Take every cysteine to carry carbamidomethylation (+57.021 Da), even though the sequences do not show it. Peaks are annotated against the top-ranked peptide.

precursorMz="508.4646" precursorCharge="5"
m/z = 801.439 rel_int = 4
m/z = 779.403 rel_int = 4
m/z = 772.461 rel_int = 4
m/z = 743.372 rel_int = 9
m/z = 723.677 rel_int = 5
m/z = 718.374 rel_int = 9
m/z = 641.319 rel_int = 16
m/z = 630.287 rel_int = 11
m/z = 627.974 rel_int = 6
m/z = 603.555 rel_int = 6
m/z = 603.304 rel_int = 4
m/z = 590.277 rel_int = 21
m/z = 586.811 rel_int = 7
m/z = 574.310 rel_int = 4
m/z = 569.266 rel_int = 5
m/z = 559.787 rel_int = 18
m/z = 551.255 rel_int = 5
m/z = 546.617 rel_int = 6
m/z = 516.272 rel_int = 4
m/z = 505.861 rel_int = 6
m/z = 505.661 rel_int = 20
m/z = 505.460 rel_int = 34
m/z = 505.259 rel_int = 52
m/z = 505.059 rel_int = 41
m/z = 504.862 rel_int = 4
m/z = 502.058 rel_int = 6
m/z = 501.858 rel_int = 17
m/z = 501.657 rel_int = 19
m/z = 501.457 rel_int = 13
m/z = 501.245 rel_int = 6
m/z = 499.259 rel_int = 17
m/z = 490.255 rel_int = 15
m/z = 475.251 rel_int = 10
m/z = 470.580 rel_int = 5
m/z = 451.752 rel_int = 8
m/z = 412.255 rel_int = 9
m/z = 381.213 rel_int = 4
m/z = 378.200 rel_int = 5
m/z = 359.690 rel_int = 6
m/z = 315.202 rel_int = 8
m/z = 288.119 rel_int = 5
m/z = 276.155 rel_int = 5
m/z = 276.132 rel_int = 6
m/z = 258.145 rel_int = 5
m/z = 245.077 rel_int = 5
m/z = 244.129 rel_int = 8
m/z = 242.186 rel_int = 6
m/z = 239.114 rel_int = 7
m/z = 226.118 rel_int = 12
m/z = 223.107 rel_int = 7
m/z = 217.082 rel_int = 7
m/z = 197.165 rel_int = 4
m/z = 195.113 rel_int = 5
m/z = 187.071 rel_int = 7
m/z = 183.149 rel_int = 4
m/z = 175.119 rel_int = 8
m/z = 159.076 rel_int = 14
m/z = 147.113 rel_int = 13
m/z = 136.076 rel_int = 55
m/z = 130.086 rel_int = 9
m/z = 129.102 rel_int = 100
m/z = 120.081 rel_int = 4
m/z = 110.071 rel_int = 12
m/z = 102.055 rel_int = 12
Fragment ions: 147.113 (y1 +K), 276.155 (y2 +E), 475.251 (y4 +AQ), 590.277 (y5 +D), 718.374 (y6 +K), 359.690 (y6^2), 451.752 (y8^2 +AL), 516.272 (y9^2 +E), 559.787 (y10^2 +S), 641.319 (y11^2 +Y), 470.580 (y12^3 +K), 546.617 (y14^3 +LD), 627.974 (y16^3 +DE), 723.677 (y19^3 +GTE), 242.186 (b2 +KL), 258.145 (b7^3), 129.102 (y1-H2O), 130.086 (y1-NH3), 378.200 (b7-NH3^2), 499.259 (b9-NH3^2), 504.862 (p-H2O^5), 505.059 (p-NH3^5), 288.119 (internal GTE), 102.055 (imm(E)), 136.076 (imm(Y)), 505.259 (p-NH3^5 13C), 505.460 (p-NH3^5 13C2), 505.661 (p-NH3^5 13C3)
Proposed peptide: KLKGTEDELDKYSEALKDAQEK
P(correct): 0.99
Alternative assignments: none
Modifications: none
Mass error: +0.2 ppm
Matched intensity: 64%
Neutral mass: 2537.287 Da

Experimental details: The origin of the sample is Homo sapiens. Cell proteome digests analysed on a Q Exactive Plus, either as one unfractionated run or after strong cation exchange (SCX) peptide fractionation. The sample: method: strong cation exchange fractionation; extract: strong cation exchange peptide fraction; fraction: SCX fraction X. The sample was digested using trypsin. Spectra were acquired by HCD fragmentation.